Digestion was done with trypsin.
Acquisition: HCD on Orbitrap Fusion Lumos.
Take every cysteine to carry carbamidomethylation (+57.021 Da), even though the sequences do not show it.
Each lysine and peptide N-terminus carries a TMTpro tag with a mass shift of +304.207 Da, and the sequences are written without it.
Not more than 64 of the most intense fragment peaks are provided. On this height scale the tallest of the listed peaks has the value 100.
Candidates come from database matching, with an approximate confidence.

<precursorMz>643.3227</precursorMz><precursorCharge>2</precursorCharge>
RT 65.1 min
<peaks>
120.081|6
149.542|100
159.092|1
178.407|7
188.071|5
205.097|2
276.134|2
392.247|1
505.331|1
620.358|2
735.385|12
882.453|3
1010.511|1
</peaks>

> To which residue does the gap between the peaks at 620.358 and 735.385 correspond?
For a gap of 115.027, the match is aspartate (D), with residue mass 115.027.

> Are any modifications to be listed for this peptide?
Modifications to report: none.

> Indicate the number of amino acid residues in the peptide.
8 residues long.

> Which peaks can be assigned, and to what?
y1 +W = 205.097; y2 +A = 276.134; b1 +S = 392.247; b2 +L = 505.331; b3 +D = 620.358; b4 +D = 735.385; b5 +F = 882.453; b6 +Q = 1010.511; imm. F = 120.081; imm. W = 159.092

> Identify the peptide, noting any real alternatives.
SLDDFQAW (near certain)

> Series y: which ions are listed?
y1 and y2.

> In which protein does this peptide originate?
Spectrin beta chain, non-erythrocytic 2 (SPTBN2, O15020), residues 1073 to 1080.

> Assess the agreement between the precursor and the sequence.
By calculation the m/z is 643.3228, which means an error of -0.2 ppm.